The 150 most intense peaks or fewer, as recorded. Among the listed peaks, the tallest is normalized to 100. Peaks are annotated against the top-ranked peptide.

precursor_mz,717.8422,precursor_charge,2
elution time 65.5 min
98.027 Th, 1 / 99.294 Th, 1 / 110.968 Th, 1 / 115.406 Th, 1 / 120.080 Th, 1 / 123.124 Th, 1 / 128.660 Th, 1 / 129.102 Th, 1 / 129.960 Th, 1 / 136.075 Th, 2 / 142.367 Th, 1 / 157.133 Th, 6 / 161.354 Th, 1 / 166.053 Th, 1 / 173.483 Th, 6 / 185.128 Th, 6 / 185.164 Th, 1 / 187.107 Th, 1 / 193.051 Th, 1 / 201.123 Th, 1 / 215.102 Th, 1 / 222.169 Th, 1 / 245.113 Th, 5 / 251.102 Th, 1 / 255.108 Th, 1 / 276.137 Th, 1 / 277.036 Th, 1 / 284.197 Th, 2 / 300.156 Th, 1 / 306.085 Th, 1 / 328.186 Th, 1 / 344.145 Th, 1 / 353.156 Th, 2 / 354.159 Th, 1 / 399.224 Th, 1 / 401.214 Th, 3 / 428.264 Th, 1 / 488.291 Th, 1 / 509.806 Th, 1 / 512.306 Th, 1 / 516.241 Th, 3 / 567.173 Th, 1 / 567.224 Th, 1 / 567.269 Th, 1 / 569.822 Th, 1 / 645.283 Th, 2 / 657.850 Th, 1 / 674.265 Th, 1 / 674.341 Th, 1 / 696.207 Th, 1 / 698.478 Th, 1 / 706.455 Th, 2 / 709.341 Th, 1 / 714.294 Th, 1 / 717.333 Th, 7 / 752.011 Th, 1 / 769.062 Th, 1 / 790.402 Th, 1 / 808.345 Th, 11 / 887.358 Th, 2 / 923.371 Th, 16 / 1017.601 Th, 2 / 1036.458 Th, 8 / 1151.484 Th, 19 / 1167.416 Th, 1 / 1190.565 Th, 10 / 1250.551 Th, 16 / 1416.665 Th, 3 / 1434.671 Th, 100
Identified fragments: 245.113 = y2+ +PE; 401.214 = y3+ +R; 516.241 = y4+ +D; 645.283 = y5+ +E; 808.345 = y6+ +Y; 923.371 = y7+ +D; 1036.458 = y8+ +L; 1151.484 = y9+ +D; 1250.551 = y10+ +V; 185.128 = b2+ +AL; 284.197 = b3+ +V; 399.224 = b4+ +D; 512.306 = b5+ +L; 790.402 = b7+ +DY; 1190.565 = b10+ +EDR; 157.133 = a2+; 1434.671 = precursor+; 187.107 = VD-CO internal; 215.102 = VD internal; 328.186 = LVD internal; 344.145 = DLD internal; 136.075 = Y immonium
Call: ALVDLDYEDRPE [secure, 99%]
PTMs: none
Intensity explained: 80%
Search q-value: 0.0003
Source protein: Cadherin EGF LAG seven-pass G-type receptor 2 (CELSR2, Q9HCU4)
Protein positions: 980-991

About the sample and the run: Taxonomy: Homo sapiens. Conditions of this sample: run type: fraction series; strain: SK-N-MC expressing HLA-A*02:01; material: cells; health: Ewing sarcoma; treatment: untreated; extract: HLA class I peptides (bb7.2 immunoprecipitation); fraction: 10. Enzyme: none (no digestion step). The instrument in this experiment was Orbitrap Fusion.